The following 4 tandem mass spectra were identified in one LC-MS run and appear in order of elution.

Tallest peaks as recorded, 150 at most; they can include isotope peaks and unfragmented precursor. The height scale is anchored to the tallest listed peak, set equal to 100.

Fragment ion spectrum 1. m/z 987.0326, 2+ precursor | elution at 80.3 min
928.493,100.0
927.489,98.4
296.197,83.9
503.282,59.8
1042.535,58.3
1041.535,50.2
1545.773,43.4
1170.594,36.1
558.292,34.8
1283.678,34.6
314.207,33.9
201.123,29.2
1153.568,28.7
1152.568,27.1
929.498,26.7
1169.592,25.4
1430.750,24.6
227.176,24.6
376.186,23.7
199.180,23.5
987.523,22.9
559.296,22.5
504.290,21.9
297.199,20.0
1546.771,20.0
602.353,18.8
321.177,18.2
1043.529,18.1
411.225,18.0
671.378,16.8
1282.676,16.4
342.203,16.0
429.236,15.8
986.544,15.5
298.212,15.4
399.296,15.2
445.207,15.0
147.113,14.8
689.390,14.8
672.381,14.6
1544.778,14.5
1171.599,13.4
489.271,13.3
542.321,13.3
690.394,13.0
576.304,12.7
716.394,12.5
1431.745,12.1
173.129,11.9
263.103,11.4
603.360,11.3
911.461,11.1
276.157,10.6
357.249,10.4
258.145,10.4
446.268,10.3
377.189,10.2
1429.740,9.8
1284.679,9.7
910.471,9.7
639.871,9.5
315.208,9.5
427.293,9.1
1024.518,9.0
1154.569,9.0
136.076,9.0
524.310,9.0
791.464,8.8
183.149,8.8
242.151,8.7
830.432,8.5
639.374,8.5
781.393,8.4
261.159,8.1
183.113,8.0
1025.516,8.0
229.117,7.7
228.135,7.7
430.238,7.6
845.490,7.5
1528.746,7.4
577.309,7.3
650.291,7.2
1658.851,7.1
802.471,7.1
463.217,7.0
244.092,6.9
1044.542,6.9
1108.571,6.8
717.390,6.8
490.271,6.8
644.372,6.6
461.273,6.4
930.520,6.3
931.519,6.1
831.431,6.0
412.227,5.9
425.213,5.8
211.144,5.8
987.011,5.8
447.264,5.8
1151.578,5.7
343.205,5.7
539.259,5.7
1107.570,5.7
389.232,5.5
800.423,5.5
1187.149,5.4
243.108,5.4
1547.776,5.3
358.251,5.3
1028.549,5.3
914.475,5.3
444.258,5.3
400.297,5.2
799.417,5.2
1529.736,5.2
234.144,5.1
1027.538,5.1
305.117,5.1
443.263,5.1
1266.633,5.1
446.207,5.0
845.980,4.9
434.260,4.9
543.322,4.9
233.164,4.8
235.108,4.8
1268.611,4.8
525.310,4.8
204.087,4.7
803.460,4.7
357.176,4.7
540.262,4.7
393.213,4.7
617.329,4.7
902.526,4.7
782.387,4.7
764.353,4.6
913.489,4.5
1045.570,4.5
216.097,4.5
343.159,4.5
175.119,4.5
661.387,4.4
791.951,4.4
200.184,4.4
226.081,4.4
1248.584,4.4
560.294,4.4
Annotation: y1+ at 147.11 | y2+ at 276.16 | y3+ at 389.23 | y4+ at 446.27 | y5+ at 503.28 | y6+ at 602.35 | y7+ at 716.39 | y8+ at 830.43 | y9+ at 927.49 | y10+ at 1041.54 | y11+ at 1169.59 | y12+ at 1282.68 | y13+ at 1429.74 | y14+ at 1544.78 | b2+ at 201.12 | b3+ at 314.21 | b4+ at 427.29 | b5+ at 542.32 | b6+ at 689.39 | b7+ at 802.47 | b8+ at 930.52 | y2-H2O+ at 258.15 | y4-NH3+ at 429.24 | y9-NH3+ at 910.47 | y10-NH3+ at 1024.52 | y11-H2O+ at 1151.58 | y11-NH3+ at 1152.57 | y11-H2O++ at 576.30 | b2-H2O+ at 183.11 | b3-H2O+ at 296.20 | b5-H2O+ at 524.31 | b6-H2O+ at 671.38 | b8-NH3+ at 913.49 | b9-NH3+ at 1027.54 | a2+ at 173.13 | a4+ at 399.30 | LI-CO internal at 199.18 | LI internal at 227.18 | GGL internal at 228.14 | ID internal at 229.12 | FL-CO internal at 233.16 | DF-CO internal at 235.11 | LQ internal at 242.15 | QN internal at 243.11 | FL internal at 261.16 | DF internal at 263.10 | LID internal at 342.20 | GGLE internal at 357.18 | IDF internal at 376.19 | PNNV internal at 425.21 | LIDF internal at 489.27 | PNNVGG internal at 539.26 | LI-CO internal isotope at 200.18 | b3-H2O+ isotope at 297.20 | b3+ isotope at 315.21 | LID internal isotope at 343.21 | IDF internal isotope at 377.19 | a4+ isotope at 400.30 | y4-NH3+ isotope at 430.24 | LIDF internal isotope at 490.27 | y5+ isotope at 504.29 | b5-H2O+ isotope at 525.31 | PNNVGG internal isotope at 540.26 | b5+ isotope at 543.32 | y6+ isotope at 603.36 | b6-H2O+ isotope at 672.38 | b6+ isotope at 690.39 | y8+ isotope at 831.43 | y9+ isotope at 928.49 | y9+ 2nd isotope at 929.50 | b8+ isotope at 931.52 | y10-NH3+ isotope at 1025.52 | b9-NH3+ isotope at 1028.55 | y10+ isotope at 1042.54 | y11-NH3+ isotope at 1153.57 | y11-NH3+ 2nd isotope at 1154.57 | y11+ isotope at 1170.59 | y11+ 2nd isotope at 1171.60 | y12+ isotope at 1283.68 | y12+ 2nd isotope at 1284.68 | y13+ isotope at 1430.75 | y13+ 2nd isotope at 1431.75 | y14+ isotope at 1545.77 | y14+ 2nd isotope at 1546.77 | y14+ 3rd isotope at 1547.78
Match: LSLIDFLQNPNNVGGLEK at M+2
Confidence: 99%
Calculated monoisotopic mass: 1970.0473 Da | Explained intensity: 74% | Backbone bonds with an ion: 16 of 17 | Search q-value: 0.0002

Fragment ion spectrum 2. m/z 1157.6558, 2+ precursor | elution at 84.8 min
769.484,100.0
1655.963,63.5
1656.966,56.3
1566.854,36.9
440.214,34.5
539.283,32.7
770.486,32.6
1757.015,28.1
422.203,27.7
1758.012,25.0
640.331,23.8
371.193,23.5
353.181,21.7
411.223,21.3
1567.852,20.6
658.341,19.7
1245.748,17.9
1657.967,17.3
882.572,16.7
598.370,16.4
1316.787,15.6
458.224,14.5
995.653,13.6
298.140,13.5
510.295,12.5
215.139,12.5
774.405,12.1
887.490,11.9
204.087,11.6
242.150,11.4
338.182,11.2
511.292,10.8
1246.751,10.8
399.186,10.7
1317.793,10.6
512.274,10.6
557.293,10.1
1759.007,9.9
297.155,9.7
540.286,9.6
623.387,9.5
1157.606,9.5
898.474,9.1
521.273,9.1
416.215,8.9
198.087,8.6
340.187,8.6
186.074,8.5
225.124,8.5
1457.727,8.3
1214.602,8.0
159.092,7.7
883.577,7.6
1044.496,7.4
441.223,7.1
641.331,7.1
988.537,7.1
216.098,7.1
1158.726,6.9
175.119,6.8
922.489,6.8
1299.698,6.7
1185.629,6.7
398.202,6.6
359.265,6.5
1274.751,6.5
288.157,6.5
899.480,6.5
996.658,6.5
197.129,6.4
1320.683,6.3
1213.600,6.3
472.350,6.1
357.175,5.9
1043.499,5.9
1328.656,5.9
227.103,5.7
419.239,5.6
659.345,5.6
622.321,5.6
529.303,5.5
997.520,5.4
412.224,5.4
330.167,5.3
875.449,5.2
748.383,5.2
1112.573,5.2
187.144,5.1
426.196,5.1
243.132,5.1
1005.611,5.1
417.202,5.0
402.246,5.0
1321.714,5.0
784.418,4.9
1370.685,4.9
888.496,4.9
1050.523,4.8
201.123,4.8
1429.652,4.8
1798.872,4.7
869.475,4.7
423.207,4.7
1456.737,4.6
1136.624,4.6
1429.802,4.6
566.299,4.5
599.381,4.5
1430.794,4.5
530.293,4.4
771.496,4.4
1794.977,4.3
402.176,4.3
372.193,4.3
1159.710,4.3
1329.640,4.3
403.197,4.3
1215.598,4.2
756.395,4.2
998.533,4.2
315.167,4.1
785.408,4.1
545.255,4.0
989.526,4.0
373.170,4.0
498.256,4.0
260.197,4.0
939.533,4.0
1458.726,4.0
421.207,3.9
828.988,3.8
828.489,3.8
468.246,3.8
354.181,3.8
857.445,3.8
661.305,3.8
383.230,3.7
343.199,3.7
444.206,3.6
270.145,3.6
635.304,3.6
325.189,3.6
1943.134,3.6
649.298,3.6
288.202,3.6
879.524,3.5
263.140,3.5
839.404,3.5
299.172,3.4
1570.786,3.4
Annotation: y2+ at 260.20 | y3+ at 359.27 | y4+ at 472.35 | y7+ at 769.48 | y8+ at 882.57 | y9+ at 995.65 | y11+ at 1245.75 | y12+ at 1316.79 | y15+ at 1655.96 | y15++ at 828.49 | y16+ at 1757.02 | b2+ at 243.13 | b3+ at 371.19 | b4+ at 458.22 | b5+ at 557.29 | b6+ at 658.34 | b9+ at 997.52 | b2-H2O+ at 225.12 | b3-H2O+ at 353.18 | b4-H2O+ at 440.21 | b5-H2O+ at 539.28 | b6-H2O+ at 640.33 | a2+ at 215.14 | a3+ at 343.20 | QS-H2O internal at 198.09 | VT internal at 201.12 | QS internal at 216.10 | PE internal at 227.10 | IQ internal at 242.15 | SVT-H2O internal at 270.15 | SVT internal at 288.16 | QSV-H2O internal at 297.16 | PAE internal at 298.14 | QSV internal at 315.17 | PEL internal at 340.19 | PELA internal at 411.22 | QSVT internal at 416.22 | PELAS internal at 498.26 | PAEIV internal at 510.30 | b3-H2O+ isotope at 354.18 | b3+ isotope at 372.19 | PELA internal isotope at 412.22 | b5-H2O+ isotope at 540.29 | b6-H2O+ isotope at 641.33 | b6+ isotope at 659.35 | y7+ isotope at 770.49 | y7+ 2nd isotope at 771.50 | y15++ isotope at 828.99 | y8+ isotope at 883.58 | y9+ isotope at 996.66 | y11+ isotope at 1246.75 | y12+ isotope at 1317.79 | y15+ isotope at 1656.97 | y15+ 2nd isotope at 1657.97 | y16+ isotope at 1758.01 | y16+ 2nd isotope at 1759.01
Match: EIQSVTPELASYLIPAEIVIK at M+1
Confidence: 99%
Calculated monoisotopic mass: 2312.2879 Da | Explained intensity: 58% | Backbone bonds with an ion: 13 of 20 | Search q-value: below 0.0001

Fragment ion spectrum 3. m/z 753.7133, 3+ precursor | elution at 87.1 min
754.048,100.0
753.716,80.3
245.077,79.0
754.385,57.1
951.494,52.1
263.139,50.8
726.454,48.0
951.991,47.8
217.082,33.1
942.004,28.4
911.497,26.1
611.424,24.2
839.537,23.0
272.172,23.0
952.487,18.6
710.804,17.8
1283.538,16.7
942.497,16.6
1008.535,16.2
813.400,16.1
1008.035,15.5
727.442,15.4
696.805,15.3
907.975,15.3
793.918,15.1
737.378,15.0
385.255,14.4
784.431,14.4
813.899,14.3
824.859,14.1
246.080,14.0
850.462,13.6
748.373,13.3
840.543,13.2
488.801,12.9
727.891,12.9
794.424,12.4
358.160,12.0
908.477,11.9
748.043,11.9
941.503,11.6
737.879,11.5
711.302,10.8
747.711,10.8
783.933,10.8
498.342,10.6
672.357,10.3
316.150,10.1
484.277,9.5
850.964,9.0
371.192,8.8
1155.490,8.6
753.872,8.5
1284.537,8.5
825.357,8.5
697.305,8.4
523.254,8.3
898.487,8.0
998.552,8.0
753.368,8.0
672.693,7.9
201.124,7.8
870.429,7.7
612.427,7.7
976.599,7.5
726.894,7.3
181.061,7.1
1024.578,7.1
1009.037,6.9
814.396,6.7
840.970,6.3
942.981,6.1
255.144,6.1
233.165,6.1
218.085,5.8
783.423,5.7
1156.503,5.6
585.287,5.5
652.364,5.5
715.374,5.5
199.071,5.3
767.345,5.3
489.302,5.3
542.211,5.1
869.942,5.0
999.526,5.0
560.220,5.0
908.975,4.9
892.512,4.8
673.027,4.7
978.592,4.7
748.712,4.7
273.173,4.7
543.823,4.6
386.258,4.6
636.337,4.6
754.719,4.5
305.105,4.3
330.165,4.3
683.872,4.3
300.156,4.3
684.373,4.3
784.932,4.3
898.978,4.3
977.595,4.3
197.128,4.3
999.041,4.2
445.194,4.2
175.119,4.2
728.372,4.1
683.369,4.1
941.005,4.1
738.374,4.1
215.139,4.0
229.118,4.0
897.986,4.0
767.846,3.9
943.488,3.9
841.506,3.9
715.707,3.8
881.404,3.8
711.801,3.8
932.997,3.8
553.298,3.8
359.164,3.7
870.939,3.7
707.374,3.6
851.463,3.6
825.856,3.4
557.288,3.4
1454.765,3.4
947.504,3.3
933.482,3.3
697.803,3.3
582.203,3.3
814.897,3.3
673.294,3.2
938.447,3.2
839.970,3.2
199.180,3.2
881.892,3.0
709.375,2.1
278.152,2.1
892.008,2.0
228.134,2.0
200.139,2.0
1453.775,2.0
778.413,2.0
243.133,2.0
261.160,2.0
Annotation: y1+ at 175.12 | y2+ at 272.17 | y3+ at 385.26 | y4+ at 498.34 | y5+ at 611.42 | y6+ at 726.45 | y7+ at 839.54 | y8+ at 976.60 | y8++ at 488.80 | y12++ at 737.38 | y13++ at 793.92 | y14++ at 850.46 | y15++ at 907.98 | y16++ at 951.49 | y17++ at 1008.04 | y17+++ at 672.36 | y18+++ at 715.37 | b2+ at 245.08 | b3+ at 358.16 | b4+ at 445.19 | b5+ at 560.22 | b10+ at 1155.49 | b11+ at 1283.54 | b12++ at 710.80 | b13++ at 767.35 | b14++ at 824.86 | b15++ at 881.40 | y2-NH3+ at 255.14 | y9-H2O++ at 543.82 | y12-H2O++ at 728.37 | y16-NH3++ at 942.98 | y17-NH3++ at 999.53 | b5-H2O+ at 542.21 | a2+ at 217.08 | a3+ at 330.17 | p-H2O+++ at 747.71 | p+++ at 753.72 | IS internal at 201.12 | EI-CO internal at 215.14 | DL internal at 229.12 | EI internal at 243.13 | ISD internal at 316.15 | a2+ isotope at 218.09 | b2+ isotope at 246.08 | y2+ isotope at 273.17 | b3+ isotope at 359.16 | y3+ isotope at 386.26 | y8++ isotope at 489.30 | y5+ isotope at 612.43 | y17+++ isotope at 672.69 | y17+++ 2nd isotope at 673.03 | b12++ isotope at 711.30 | b12++ 2nd isotope at 711.80 | y18+++ isotope at 715.71 | y12++ isotope at 737.88 | y12++ 2nd isotope at 738.37 | p-H2O+++ isotope at 748.04 | p-H2O+++ 2nd isotope at 748.37 | p-H2O+++ 3rd isotope at 748.71 | p+++ isotope at 754.05 | p+++ 2nd isotope at 754.39 | p+++ 3rd isotope at 754.72 | b13++ isotope at 767.85 | y13++ isotope at 794.42 | b14++ isotope at 825.36 | b14++ 2nd isotope at 825.86 | y7+ isotope at 840.54 | y14++ isotope at 850.96 | y14++ 2nd isotope at 851.46 | y15++ isotope at 908.48 | y15++ 2nd isotope at 908.98 | y16-NH3++ isotope at 943.49 | y16++ isotope at 951.99 | y16++ 2nd isotope at 952.49 | y8+ isotope at 977.60 | y8+ 2nd isotope at 978.59 | y17++ isotope at 1008.54 | y17++ 2nd isotope at 1009.04 | b10+ isotope at 1156.50 | b11+ isotope at 1284.54
Match: DEISDLLSMEQHIDLIIPR with a sodium ion in place of a proton (+21.982 Da) (unlocalised)
Confidence: 90%

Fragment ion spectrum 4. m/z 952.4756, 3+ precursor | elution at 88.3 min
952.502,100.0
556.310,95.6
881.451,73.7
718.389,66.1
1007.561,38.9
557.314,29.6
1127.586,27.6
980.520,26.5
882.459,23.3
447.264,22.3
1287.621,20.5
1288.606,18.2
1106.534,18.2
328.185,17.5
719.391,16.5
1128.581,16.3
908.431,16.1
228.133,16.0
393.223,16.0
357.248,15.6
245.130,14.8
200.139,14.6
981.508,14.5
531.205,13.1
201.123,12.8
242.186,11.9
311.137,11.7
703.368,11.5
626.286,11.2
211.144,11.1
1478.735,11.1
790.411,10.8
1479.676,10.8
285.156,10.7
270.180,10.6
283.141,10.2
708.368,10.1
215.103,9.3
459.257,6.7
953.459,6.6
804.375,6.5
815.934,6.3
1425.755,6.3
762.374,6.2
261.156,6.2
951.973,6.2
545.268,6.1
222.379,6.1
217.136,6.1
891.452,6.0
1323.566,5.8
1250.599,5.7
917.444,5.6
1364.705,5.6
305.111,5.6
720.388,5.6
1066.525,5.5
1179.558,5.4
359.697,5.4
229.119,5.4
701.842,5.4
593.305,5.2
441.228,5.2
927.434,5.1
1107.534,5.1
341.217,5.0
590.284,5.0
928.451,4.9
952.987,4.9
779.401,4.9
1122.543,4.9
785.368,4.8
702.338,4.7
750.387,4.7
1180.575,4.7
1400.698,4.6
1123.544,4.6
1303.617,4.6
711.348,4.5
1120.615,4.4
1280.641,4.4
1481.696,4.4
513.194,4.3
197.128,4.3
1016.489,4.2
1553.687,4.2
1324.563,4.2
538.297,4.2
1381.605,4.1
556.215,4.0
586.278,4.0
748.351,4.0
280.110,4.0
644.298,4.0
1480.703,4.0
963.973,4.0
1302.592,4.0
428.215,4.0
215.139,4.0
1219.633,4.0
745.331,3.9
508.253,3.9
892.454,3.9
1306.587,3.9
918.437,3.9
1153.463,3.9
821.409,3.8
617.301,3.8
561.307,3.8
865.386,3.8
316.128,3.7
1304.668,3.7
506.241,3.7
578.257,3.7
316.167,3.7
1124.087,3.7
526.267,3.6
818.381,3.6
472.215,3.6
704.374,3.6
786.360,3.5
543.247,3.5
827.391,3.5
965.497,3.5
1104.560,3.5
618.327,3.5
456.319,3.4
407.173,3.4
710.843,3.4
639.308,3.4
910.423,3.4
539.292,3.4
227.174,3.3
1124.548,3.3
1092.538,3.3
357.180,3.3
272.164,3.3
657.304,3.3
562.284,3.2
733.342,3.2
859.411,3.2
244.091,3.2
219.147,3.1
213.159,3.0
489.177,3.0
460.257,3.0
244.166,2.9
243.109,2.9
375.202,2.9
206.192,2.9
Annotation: y2+ at 261.16 | y4+ at 459.26 | y5+ at 556.31 | y7+ at 790.41 | y8+ at 891.45 | y11+ at 1219.63 | b2+ at 215.10 | b5+ at 531.21 | b7+ at 745.33 | y5-H2O+ at 538.30 | y10-NH3++ at 545.27 | b5-H2O+ at 513.19 | b9-H2O+ at 927.43 | y4+ isotope at 460.26 | y5+ isotope at 557.31 | y8+ isotope at 892.45
Match: DVDNSITSIIEWSSSINTTSFPPTNK at M+2
Confidence: 90%
Calculated monoisotopic mass: 2852.3716 Da | Explained intensity: 15% | Backbone bonds with an ion: 9 of 25 | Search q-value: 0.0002

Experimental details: Origin (species): Psylliodes chrysocephalus. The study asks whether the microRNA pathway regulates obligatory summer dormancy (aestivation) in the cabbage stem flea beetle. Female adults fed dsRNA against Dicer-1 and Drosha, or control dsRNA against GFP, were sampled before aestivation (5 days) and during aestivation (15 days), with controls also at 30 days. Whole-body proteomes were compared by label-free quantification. The sample: material: whole body, adult females (pool of 4). Digestion was done with trypsin. The fragmentation method was HCD, and the measurements were made on Q Exactive.